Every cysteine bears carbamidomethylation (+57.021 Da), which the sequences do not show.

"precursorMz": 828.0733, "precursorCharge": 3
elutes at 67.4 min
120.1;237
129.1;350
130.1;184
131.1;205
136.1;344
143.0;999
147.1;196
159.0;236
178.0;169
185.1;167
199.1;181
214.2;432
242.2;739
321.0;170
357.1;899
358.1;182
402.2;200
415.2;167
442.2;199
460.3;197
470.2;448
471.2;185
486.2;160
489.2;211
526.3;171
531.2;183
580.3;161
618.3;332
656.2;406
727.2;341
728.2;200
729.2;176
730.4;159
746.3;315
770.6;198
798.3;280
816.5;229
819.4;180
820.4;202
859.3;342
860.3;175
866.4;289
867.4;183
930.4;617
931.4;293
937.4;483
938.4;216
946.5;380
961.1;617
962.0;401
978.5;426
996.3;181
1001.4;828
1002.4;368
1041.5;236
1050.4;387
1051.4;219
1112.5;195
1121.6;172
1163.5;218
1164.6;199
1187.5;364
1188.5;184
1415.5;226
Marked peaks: 147.1 [y1 +K], 866.4 [y7], 937.4 [y8 +A], 1050.4 [y9 +L], 1163.5 [y10 +I], 618.3 [y11++ +A], 961.1 [y19++], 1041.5 [y20++ +C], 242.2 [b2 +LQ], 402.2 [b3 +C], 129.1 [y1-H2O], 580.3 [b11-H2O++], 214.2 [a2], 120.1 [Imm-F], 867.4 [y7 iso1], 938.4 [y8 iso1], 1051.4 [y9 iso1], 1164.6 [y10 iso1]
Possible identities: {"LQCCPTSDGSAAAILASEEFVKK": "90%"}
Elemental formula: C105H172N28O37S2; Precursor mass error: +4.1 ppm; Explained intensity: 30%; Bond coverage: 9 of 22; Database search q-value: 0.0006; Protein: Sterol carrier protein 2 (A0A913X1P3); Protein's organism: Exaiptasia diaphana; Measured neutral mass: 2481.198 Da

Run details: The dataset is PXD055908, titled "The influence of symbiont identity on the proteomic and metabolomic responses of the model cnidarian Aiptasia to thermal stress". Sample organism: Exaiptasia diaphana. Sample conditions: material: host tissue fraction (symbionts removed). Proteolysis: trypsin. The peptide ions were fragmented by HCD; the mass spectrometer was Orbitrap Fusion Lumos. The fragment scans are low resolution (about ±0.5 m/z).